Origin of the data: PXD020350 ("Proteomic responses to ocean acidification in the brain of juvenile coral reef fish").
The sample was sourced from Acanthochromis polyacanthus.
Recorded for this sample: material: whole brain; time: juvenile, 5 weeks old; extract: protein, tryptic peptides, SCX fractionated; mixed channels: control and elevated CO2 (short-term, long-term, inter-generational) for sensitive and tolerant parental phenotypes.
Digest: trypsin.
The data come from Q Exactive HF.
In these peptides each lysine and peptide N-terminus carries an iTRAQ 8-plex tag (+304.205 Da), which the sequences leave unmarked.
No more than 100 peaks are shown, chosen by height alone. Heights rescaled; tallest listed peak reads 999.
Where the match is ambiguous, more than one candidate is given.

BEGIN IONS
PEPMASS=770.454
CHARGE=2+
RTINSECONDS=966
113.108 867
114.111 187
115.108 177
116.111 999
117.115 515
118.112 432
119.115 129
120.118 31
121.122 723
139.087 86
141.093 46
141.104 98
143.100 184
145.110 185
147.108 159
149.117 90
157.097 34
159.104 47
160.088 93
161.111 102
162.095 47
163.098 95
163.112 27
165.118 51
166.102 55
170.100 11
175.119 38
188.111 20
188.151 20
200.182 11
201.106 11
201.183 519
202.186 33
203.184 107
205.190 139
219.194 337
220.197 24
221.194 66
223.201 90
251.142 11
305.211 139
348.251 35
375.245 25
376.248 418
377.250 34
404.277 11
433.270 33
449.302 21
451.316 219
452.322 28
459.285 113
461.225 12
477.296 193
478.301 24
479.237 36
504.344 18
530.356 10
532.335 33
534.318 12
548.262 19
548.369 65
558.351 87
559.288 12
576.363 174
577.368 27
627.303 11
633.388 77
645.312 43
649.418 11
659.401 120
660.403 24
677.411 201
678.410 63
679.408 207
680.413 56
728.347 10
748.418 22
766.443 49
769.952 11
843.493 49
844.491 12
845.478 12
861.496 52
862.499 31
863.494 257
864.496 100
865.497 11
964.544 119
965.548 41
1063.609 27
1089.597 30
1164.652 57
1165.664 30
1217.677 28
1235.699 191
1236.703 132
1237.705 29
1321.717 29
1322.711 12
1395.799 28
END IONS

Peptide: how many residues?
The peptide has 9 residues.

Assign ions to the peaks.
113.11 reporter, 114.11 reporter, 115.11 reporter, 116.11 reporter, 117.12 reporter, 118.11 reporter, 119.12 reporter, 120.12 reporter, 121.12 reporter, 305.21 intact tag, 348.25 a1, 376.25 b1, 377.25 b1 M+1, 449.30 a2, 451.32 y1, 452.32 y1 M+1, 459.29 b2-H2O, 477.30 b2, 478.30 b2 M+1, 548.37 a3, 558.35 b3-H2O, 576.36 b3, 577.37 b3 M+1, 649.42 a4, 659.40 b4-H2O, 660.40 b4-H2O M+1, 677.41 b4, 678.41 b4 M+1, 679.41 y3, 680.41 y3 M+1, 766.44 y4, 843.49 b6-H2O, 844.49 b6-H2O M+1, 845.48 y5-H2O, 861.50 b6, 862.50 b6 M+1, 863.49 y5, 864.50 y5 M+1, 865.50 y5 M+2, 964.54 y6, 965.55 y6 M+1, 1063.61 y7, 1089.60 b8, 1164.65 y8, 1165.66 y8 M+1

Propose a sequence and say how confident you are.
ATVTPSPMK
Probability correct: 0.99

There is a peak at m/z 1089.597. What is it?
m/z 1089.597 is b8: the first 8 residues (ATVTPSPM), charge 1+.

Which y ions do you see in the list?
y1, y3, y4, y5, y6, y7 and y8.

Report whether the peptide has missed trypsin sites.
No missed cleavages.